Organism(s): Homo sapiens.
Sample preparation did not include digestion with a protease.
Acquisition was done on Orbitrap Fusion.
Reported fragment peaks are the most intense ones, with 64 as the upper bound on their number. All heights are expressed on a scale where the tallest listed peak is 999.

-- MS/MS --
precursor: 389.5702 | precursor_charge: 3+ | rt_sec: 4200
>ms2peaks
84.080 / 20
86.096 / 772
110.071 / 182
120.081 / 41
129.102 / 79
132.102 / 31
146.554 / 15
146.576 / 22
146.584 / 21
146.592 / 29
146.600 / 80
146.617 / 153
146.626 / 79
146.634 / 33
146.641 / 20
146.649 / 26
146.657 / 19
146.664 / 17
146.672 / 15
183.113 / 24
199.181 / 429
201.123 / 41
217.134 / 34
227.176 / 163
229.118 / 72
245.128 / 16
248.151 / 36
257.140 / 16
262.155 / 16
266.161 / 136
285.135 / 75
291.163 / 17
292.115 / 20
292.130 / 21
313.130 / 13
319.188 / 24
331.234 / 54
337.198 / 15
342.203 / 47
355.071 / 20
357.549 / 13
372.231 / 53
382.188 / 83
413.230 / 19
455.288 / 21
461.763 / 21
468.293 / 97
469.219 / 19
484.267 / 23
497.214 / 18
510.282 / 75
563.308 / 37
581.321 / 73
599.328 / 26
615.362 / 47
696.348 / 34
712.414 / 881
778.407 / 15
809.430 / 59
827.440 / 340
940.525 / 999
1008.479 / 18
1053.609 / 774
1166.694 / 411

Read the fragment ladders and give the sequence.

Neutral mass 1165.689 Da (precursor m/z 389.5702, 3+).

The y-ion series, read from the C-terminus, with a start of 19.018 (water plus a proton):
y1 132.102: +113.084 = L/I
y3 331.234: +199.132 = a gap (could be A + K, in either order)
y4 468.293: +137.059 = H
y5 615.362: +147.069 = F
y6 712.414: +97.052 = P
y7 827.440: +115.026 = D
y8 940.525: +113.085 = L/I
y9 1053.609: +113.084 = L/I
Gap from the last y ion to MH+: 113.09 = L/I

From a start of one proton (1.007), the b ions read from the N-terminal end:
b2 227.176: +226.169 = possibly L/I + L/I
b4 455.288: +228.112 = a gap (could be D + L/I, or E + V, or M + P, in either order)

Together the steps give LLLDPFH[199.132]L, with each open stretch written as its mass. L is written for L/I.

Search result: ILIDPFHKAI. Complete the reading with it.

The gap of 199.132 is KA, calculated 199.132.
Total: 1165.686 Da calculated, 1165.689 Da from the precursor.

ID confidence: high
Assigned peaks:
imm. K-NH3 84.080
imm. L/I 86.096
imm. H 110.071
imm. F 120.081
y1 132.102
a2 199.181
internal-ID-CO 201.123
internal-PF-CO 217.134
b2 227.176
internal-ID 229.118
internal-PF 245.128
internal-FH-CO 257.140
internal-HK 266.161
internal-FH 285.135
y3 331.234
internal-HKA 337.198
internal-LID 342.203
internal-PFH 382.188
internal-FHK 413.230
b4 455.288
y8-H2O 2+ 461.763
y4 468.293
internal-FHKA 484.267
internal-DPFH 497.214
internal-PFHK 510.282
internal-PFHKA 581.321
y5 615.362
y6 712.414
y7-H2O 809.430
y7 827.440
y8 940.525
y9 1053.609
p 1166.694